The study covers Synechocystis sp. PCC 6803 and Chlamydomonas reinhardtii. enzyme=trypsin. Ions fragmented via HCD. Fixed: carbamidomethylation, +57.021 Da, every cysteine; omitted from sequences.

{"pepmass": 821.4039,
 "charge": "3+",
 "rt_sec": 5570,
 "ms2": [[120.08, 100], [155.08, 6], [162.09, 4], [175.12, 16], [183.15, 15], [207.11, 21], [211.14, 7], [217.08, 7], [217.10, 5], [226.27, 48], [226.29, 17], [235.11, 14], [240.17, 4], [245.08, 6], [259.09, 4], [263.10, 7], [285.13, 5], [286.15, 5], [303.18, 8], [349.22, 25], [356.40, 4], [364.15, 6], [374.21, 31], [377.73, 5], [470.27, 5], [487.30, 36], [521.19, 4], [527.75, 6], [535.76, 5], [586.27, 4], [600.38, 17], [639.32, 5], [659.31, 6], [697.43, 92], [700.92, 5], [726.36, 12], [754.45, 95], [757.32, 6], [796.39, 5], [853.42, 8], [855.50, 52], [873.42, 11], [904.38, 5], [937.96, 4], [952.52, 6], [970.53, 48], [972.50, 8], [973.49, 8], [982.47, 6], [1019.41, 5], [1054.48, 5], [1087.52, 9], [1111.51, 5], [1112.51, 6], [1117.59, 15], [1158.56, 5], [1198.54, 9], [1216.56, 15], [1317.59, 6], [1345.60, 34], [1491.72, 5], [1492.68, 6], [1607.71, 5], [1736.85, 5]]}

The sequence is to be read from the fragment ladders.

The precursor at m/z 821.4039 with charge 3+ has a neutral mass of 2461.190 Da.

y ladder as read from the C-terminus, with water plus a proton (19.018) as the base:
y1 175.12: +156.10 = R
y2 303.18: +128.06 = Q
y3 374.21: +71.03 = A
y4 487.30: +113.09 = L/I
y5 600.38: +113.08 = L/I
y6 697.43: +97.05 = P
y7 754.45: +57.02 = G
y8 855.50: +101.05 = T
y9 970.53: +115.03 = D
y10 1117.59: +147.06 = F
y? 1736.85: +619.26 = an unread stretch
Intact peptide (MH+) less the final y ion: 725.35 = an unread stretch

b series (read from the N-terminus; start 1.007, a proton):
b2 235.11: +234.10 = tentatively A + Y, or F + S, or H + P, order unknown
b? 726.36: +491.25 = an unread stretch
b? 873.42: +147.06 = F
b? 972.50: +99.08 = V
b? 1087.52: +115.02 = D
b? 1216.56: +129.04 = E
b? 1345.60: +129.04 = E
b? 1492.68: +147.08 = F
b? 1607.71: +115.03 = D

Result: <gap 234.10><gap 491.25>FVDEEFDTGPLLAQR, incomplete where a mass is shown. Leu and Ile weigh the same, so both are written L.

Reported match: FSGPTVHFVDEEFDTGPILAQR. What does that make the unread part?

FS accounts for the 234.10 gap (calc. 234.100).
GPTVH accounts for the 491.25 gap (calc. 491.249).
Its calculated mass is 2461.191 Da, and the precursor gives 2461.190.

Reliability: 99%
Ions assigned: 120.08 [immonium F], 754.45 [y_7], 697.43 [y_6], 855.50 [y_8], 970.53 [y_9], 487.30 [y_4], 1345.60 [b_12], 374.21 [y_3], 349.22 [y_6++], 207.11 [a_2], 600.38 [y_5], 175.12 [y_1], 1117.59 [y_10], 1216.56 [b_11], 183.15 [int(PI-CO)], 235.11 [b_2], 726.36 [b_7], 873.42 [b_8], 1198.54 [b_11-H2O], 1087.52 [b_10], 303.18 [y_2], 973.49 [b_9 isotope], 972.50 [b_9], 217.08 [int(DT)], 263.10 [int(FD)], 211.14 [int(PI)], 952.52 [y_9-H2O], 1492.68 [b_13], 245.08 [int(DE)], 364.15 [int(FDT)], 155.08 [int(GP)], 1736.85 [y_15], 470.27 [y_4-NH3], 285.13 [int(HF)], 377.73 [y_7++], 286.15 [y_2-NH3], 1607.71 [b_14], 217.10 [b_2-H2O], 521.19 [int(DEEF)], 259.09 [int(EE)]